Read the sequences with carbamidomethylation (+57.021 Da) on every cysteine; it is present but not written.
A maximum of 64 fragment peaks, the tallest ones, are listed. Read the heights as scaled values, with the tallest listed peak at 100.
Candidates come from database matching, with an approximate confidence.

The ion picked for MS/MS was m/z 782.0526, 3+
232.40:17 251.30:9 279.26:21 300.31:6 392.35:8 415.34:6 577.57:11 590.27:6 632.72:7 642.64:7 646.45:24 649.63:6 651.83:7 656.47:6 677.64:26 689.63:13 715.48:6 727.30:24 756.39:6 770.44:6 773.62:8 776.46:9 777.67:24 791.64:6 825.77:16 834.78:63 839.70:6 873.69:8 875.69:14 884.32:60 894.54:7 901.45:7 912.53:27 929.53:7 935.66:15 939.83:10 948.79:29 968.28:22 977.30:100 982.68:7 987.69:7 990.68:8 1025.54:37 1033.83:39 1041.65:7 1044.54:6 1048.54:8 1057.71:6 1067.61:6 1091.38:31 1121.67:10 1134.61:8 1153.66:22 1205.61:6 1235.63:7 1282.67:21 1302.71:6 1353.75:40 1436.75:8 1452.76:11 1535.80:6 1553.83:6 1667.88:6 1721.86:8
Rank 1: YDLGEVNTVAEKLEHGEIDGR
Match confidence: very high, 99%
Chemical formula: C100H158N28O37
Precursor error: +0.7 ppm
Intensity explained: 75%
Backbone bonds with an ion: 15 of 20
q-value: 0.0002
Measured neutral mass: 2343.136 Da
Stretches of unproven order: E14-H15, G16-D19, G20-R21
Ions assigned: 232.40 y(2) | 251.30 a(2) | 279.26 b(2) | 392.35 b(3) or y(7) 2+ | 577.57 y(10) 2+ | 646.45 y(6) | 677.64 y(12) 2+ | 689.63 y(19) 3+ | 727.30 y(13) 2+ | 776.46 parent-H2O 3+ | 777.67 y(14) 2+ | 791.64 b(7) | 834.78 y(15) 2+ | 884.32 y(16) 2+ | 894.54 y(8)-H2O | 912.53 y(8) | 948.79 y(17) 2+ | 968.28 y(18)-H2O 2+ | 977.30 y(18) 2+ | 990.68 b(18)-H2O 2+ | 1025.54 y(9) | 1033.83 y(19) 2+ | 1044.54 b(10)-H2O | 1091.38 y(20) 2+ | 1153.66 y(10) | 1282.67 y(11) | 1302.71 b(12)-NH3 | 1353.75 y(12) | 1452.76 y(13) | 1535.80 y(14)-H2O | 1553.83 y(14) | 1667.88 y(15)

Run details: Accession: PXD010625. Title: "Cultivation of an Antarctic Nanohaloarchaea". Sample details: run type: fraction series; organism: Candidatus Nanohaloarchaeum antarcticus with Halorubrum lacusprofundi (enrichment co-culture); material: cells (whole cell protein extract); extract: SDS-PAGE gel slice, in-gel trypsin digest; fraction: gel slice below 52 kDa. The digestion used trypsin. MS instrument: Orbitrap Fusion Lumos. Low-resolution MS/MS; allow 0.5 m/z on fragment masses.